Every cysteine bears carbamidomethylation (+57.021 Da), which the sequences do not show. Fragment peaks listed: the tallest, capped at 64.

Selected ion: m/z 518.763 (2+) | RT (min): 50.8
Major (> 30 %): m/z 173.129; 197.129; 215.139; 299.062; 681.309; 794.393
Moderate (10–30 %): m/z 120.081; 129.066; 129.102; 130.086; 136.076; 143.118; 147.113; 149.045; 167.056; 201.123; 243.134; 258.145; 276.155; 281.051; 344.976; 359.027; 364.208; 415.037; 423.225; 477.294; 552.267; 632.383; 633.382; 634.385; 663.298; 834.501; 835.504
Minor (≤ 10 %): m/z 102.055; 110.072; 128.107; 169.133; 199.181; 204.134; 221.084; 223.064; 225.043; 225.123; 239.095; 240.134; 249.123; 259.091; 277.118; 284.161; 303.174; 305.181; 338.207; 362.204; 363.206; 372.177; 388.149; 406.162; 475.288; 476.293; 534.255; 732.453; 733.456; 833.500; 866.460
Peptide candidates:
1. EIIEEFEK: 0.99
Modifications: none; Chemical formula: C47H73N9O17; Bonds covered: 6 of 7; Source protein: Phosphopentomutase (deoB, Q18B86); Neutral mass: 1035.511 Da; Stretches of unproven order: E1-I2
Fragment ions:
ion	m/z
a1+	102.06
Imm-F	120.08
y1-H2O+	129.10
y1-NH3+	130.09
y1+	147.11
a2+	215.14
b2-H2O+	225.12
b2+	243.13
y2-H2O+	258.15
y2+	276.16
b3-H2O+	338.21
int(IEE)	372.18
int(EEF-H2O)	388.15
int(EEF)	406.16
y3+	423.23
y4-H2O+	534.26
y4+	552.27
y5-H2O+	663.30
y5+	681.31
y6+	794.39

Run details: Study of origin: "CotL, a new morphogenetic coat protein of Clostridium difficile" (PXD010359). The sample originates from Clostridioides difficile 630. Conditions of this sample: strain: 630; material: spores; extract: total spore proteins, urea 8 M. Digestion protease: trypsin. Instrument: Q Exactive HF; fragmentation: HCD.